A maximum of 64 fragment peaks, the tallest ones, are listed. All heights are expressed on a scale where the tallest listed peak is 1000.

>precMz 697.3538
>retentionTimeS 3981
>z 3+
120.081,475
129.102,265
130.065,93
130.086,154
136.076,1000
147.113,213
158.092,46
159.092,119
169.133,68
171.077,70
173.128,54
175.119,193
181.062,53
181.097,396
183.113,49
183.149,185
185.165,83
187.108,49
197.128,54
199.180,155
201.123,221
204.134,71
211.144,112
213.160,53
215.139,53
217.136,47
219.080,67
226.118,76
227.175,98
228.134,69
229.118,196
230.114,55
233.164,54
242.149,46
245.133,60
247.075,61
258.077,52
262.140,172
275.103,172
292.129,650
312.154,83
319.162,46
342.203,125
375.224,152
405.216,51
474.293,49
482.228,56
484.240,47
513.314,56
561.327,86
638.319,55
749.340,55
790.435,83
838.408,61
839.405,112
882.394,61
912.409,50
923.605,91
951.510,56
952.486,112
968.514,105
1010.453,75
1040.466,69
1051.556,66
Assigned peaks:
ion	m/z
Y immonium	136.076
b2	292.129
F immonium	120.081
y1-H2O	129.102
int(LS)	201.123
y1	147.113
int(LD)	229.118
int(IP-CO)	183.149
b2-NH3	275.103
y2	262.140
y1-NH3	130.086
y3	375.224
int(IP)	211.144
y5	561.327
y7	790.435
int(VL-CO)	185.165
b9	1040.466
int(TQ)	230.114
int(LS-CO)	173.128
int(VL)	213.160
b3	405.216
b8	912.409
y4	474.293
int(LS-H2O)	183.113
int(SV)	187.108
int(QI)	242.149
Hits: {"YQIPLSADQLFTQSVLDK with an aluminium ion in place of three protons (+23.958 Da); the site is not settled": "fairly confident"}
Protein: Probable helicase with zinc finger domain (HELZ, P42694)
Protein's organism: Homo sapiens
Neutral mass: 2089.040 Da

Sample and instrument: This sample is of Homo sapiens origin. The sample: strain: HEK293T; material: cells; genotype: overexpression of SFB-tagged ASF1B; treatment: bait: SFB-ASF1B; extract: tandem affinity purification. The protein sample was treated with trypsin for digestion. Note that the data were acquired on Q Exactive HF with HCD fragmentation.